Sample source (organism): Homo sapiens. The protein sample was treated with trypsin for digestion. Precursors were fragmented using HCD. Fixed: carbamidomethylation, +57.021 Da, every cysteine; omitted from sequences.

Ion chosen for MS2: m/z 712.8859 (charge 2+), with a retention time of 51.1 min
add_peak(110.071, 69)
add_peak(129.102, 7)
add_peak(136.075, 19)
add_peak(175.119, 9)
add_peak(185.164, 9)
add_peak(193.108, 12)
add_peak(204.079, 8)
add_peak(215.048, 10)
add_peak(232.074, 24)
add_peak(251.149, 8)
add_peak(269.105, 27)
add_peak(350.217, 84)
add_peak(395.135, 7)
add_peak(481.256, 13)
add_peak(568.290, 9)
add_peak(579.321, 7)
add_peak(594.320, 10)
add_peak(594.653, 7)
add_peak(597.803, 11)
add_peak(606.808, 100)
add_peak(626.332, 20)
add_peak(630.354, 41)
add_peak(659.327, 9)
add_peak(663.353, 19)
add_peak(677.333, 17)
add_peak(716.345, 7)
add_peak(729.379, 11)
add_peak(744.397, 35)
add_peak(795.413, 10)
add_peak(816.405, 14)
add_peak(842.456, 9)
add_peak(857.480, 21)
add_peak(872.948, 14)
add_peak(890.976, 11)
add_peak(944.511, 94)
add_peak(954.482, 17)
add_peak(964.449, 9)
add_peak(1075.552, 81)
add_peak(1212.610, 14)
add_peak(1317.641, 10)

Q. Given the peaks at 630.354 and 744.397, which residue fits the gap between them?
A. The gap equals 114.043 and corresponds to asparagine (N), which has a residue mass of 114.043.

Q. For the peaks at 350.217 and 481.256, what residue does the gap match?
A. Subtraction gives 131.039, which matches the residue mass of methionine (M) (131.040).

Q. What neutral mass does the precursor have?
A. M = (m/z − 1.00728) × 2 = 1423.757 Da.

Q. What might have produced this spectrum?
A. VLHMSLNPTSVAR
Certainty: high, 99%

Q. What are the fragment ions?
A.
m/z 110.07: immonium H
m/z 175.12: y1
m/z 185.16: a2
m/z 251.15: int LH
m/z 269.11: int HM
m/z 350.22: b3
m/z 481.26: b4
m/z 568.29: b5
m/z 597.80: y11-H2O^2
m/z 606.81: y11^2
m/z 630.35: y6
m/z 663.35: y12^2
m/z 744.40: y7
m/z 795.41: b7
m/z 857.48: y8
m/z 944.51: y9
m/z 1075.55: y10
m/z 1212.61: y11

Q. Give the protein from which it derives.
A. Mitotic spindle assembly checkpoint protein MAD1 (MAD1L1, Q9Y6D9), residues 542 to 554.

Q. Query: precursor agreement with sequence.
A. Using the theoretical m/z of 712.8876, one obtains an error of -2.3 ppm.

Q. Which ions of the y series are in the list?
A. y1, y6, y7, y8, y9, y10, y11 and y12.